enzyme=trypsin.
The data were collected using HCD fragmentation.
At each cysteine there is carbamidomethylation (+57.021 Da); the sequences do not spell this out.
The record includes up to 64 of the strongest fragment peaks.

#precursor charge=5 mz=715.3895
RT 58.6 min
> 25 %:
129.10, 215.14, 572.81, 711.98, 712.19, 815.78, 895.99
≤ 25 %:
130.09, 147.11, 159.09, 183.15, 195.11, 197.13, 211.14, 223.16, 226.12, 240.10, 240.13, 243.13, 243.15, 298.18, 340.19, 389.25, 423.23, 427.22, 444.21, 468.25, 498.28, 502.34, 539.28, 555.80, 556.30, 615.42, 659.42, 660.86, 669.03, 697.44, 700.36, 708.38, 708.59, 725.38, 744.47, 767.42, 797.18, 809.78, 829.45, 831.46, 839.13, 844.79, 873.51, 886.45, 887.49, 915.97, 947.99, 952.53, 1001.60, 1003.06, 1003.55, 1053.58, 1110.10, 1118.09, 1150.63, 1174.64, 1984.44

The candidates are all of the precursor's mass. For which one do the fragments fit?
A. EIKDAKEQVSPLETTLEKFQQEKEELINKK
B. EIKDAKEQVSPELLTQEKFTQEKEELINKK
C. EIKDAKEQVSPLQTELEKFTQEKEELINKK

The answer is A, EIKDAKEQVSPLETTLEKFQQEKEELINKK. Count the b and y ions that match: 19 for A, 13 for B and 13 for C.

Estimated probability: 99%
Marked peaks:
y1-18 129.10
y1-17 130.09
y1 147.11
int(PL-28) 183.15
int(PL) 211.14
a2 215.14
b2 243.13
int(NK) 243.15
int(SPL) 298.18
int(PLE) 340.19
y3 389.25
int(SPLE) 427.22
int(DAKE) 444.21
b4-18 468.25
y4 502.34
b5-18 539.28
b10-18^2 555.80
y5 615.42
b12-18^2 660.86
y16^3 669.03
parent-17^5 711.98
parent-17^5+i 712.19
b13-18^2 725.38
y6 744.47
y12^2 767.42
y20^3 815.78
y13^2 831.46
y21^3 844.79
y7 873.51
y14^2 895.99
b17-17^2 947.99
y15^2 952.53
y8 1001.60
y16^2 1003.06
y17^2 1053.58
y18^2 1118.09
y19^2 1174.64